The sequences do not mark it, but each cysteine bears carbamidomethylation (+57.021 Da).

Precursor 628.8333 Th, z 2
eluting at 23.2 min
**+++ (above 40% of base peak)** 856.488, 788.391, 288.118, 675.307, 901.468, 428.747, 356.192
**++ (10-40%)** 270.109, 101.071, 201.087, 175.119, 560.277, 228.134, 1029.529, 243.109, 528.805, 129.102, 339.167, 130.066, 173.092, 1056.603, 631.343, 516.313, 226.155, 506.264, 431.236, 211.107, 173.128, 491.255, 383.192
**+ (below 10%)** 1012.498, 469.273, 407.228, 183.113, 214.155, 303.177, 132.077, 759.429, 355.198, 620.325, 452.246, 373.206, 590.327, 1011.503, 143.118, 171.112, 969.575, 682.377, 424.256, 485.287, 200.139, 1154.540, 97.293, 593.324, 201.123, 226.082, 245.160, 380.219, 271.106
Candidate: LNQLLDEQQR
Assignment confidence: 99%
Modified residues: none
Mass error: -0.0 ppm
Bonds covered: 8 of 9
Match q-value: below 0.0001
Organism: Caulobacter vibrioides
Fragment ions:
175.119 → y1
303.177 → y2
431.236 → y3
560.277 → y4
675.307 → y5
788.391 → y6
901.468 → y7
1029.529 → y8
228.134 → b2
356.192 → b3
469.273 → b4
1012.498 → y8-NH3
506.264 → y8-H2O^2+
211.107 → b2-NH3
339.167 → b3-NH3
452.246 → b4-NH3
200.139 → a2
620.325 → precursor-NH3^2+
243.109 → int. NQ
101.071 → imm Q
Probable second peptide in the scan: AESLPKDVIER, 2+, precursor 628.85. Ions: b2 201.087, b3 288.118, y4 516.313, y5 631.343, y7 856.488, y8 969.575, y9 1056.603

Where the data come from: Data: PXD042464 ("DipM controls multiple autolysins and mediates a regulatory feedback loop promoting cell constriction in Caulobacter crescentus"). The sample under study is from Caulobacter vibrioides. Conditions of this sample: strain: NA1000 derivative; material: cells; extract: anti-FLAG co-immunoprecipitation after formaldehyde crosslinking. The sample was digested using trypsin. Acquisition details: instrument Q Exactive Plus, fragmentation HCD.